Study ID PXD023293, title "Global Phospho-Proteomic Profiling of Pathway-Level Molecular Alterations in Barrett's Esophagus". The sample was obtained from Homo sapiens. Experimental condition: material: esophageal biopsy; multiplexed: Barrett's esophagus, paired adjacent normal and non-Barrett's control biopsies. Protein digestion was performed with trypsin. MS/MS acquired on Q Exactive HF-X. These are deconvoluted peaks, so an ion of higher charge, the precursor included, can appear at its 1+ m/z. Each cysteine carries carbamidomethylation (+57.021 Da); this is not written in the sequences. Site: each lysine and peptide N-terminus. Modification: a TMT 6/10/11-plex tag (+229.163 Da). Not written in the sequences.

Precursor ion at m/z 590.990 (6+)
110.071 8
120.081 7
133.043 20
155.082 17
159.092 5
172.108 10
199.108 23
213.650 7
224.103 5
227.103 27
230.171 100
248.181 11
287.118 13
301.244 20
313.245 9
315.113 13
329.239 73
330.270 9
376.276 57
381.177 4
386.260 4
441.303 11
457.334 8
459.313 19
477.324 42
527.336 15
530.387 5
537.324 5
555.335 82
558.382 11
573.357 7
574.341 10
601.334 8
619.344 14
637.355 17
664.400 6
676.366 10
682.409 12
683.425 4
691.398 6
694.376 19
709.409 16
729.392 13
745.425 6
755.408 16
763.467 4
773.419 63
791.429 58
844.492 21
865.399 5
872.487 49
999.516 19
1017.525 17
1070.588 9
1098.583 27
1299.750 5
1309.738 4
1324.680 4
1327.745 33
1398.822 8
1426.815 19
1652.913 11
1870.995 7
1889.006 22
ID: VPEPGCTKVPEPGCTKVPEPGCTK
ID confidence: almost certain
Modified residues: only the fixed ones
Molecular formula: C143[13C]16H262N34[15N]4O45S3
Theoretical neutral mass: 3539.8962 Da
Matched intensity: 81%
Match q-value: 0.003
Order not shown by the fragments: P2-E3, P4-G5, C6-K8, P10-E11, P12-V17, P18-E19
Labelled peaks:
376.276: y(1)
477.324: y(2)
637.355: y(3)
694.376: y(4)
791.429: y(5)
1017.525: y(7)
1889.006: y(13)
329.239: b(1)
555.335: b(3)
709.409: b(5)
1327.745: b(8)
1426.815: b(9)
1652.913: b(11)
459.313: y(2)-H2O
619.344: y(3)-H2O
676.366: y(4)-H2O
773.419: y(5)-H2O
999.516: y(7)-H2O
1098.583: y(8)-H2O
1870.995: y(13)-H2O
537.324: b(3)-H2O
691.398: b(5)-H2O
1309.738: b(8)-H2O
301.244: a(1)
527.336: a(3)
1299.750: a(8)
1398.822: a(9)
155.082: PG internal
199.108: PE-CO internal
227.103: PE internal
315.113: PGC internal
381.177: PEPG internal
457.334: KV internal
558.382: TKV internal
683.425: KVPE internal
872.487: PGCTKV internal
133.043: immonium C(cam)
230.171: tag ion